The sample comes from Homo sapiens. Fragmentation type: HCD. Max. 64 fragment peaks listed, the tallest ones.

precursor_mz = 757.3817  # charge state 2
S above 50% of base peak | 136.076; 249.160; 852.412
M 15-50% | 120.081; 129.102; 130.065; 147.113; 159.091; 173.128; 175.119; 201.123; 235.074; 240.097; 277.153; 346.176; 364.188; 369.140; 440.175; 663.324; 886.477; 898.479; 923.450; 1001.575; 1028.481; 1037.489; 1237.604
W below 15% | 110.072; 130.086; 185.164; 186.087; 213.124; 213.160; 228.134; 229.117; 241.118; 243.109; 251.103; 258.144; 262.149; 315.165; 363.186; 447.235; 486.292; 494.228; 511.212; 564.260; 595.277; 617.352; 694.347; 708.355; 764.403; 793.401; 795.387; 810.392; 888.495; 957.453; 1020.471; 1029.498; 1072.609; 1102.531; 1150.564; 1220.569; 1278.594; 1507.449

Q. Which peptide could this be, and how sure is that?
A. LYSLNAGSLTMSEK
Conf.: confident

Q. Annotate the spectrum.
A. 129.102 is y1-H2O+; 130.086 is y1-NH3+; 136.076 is immonium Y; 147.113 is y1+; 173.128 is int(SL-CO); 186.087 is int(NA); 201.123 is int(SL); 228.134 is int(LN); 243.109 is int(NAG); 249.160 is a2+; 251.103 is int(YS); 258.144 is y2-H2O+; 277.153 is b2+; 315.165 is int(SLN); 346.176 is b3-H2O+; 363.186 is y3+; 364.188 is b3+; 494.228 is y4+; 595.277 is y5+; 708.355 is y6+; 795.387 is y7+; 852.412 is y8+; 923.450 is y9+; 1020.471 is y10-NH3+; 1037.489 is y10+; 1150.564 is y11+; 1220.569 is y12-NH3+; 1237.604 is y12+